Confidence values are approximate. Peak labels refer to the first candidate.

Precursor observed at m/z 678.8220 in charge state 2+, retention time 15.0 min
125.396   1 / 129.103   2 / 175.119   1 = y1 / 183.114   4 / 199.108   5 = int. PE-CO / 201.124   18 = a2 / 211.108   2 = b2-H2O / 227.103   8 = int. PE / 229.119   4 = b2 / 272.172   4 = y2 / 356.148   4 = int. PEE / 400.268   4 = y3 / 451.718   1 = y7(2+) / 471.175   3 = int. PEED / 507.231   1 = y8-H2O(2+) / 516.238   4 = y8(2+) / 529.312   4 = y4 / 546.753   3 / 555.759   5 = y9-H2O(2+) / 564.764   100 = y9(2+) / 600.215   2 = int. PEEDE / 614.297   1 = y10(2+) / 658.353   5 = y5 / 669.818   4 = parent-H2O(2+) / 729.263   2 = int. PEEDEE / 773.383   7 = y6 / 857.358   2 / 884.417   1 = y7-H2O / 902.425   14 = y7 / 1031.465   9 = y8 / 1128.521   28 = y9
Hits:
1) EVPEEDEEKPR, probability 0.99
Monoisotopic mass: 1355.6205 Da
Bonds covered: 10 of 10
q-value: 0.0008

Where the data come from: Taxonomy: Desulfofundulus sp. TPOSR. Conditions of this sample: strain: TPOSR (DSM 110707); genome: GCF_011393055.1; material: cells; treatment: lactate (20 mM) as electron donor; time: mid-exponential phase. The digest was prepared with trypsin. For these measurements the instrument was Orbitrap Exploris 480 and fragmentation was done by HCD.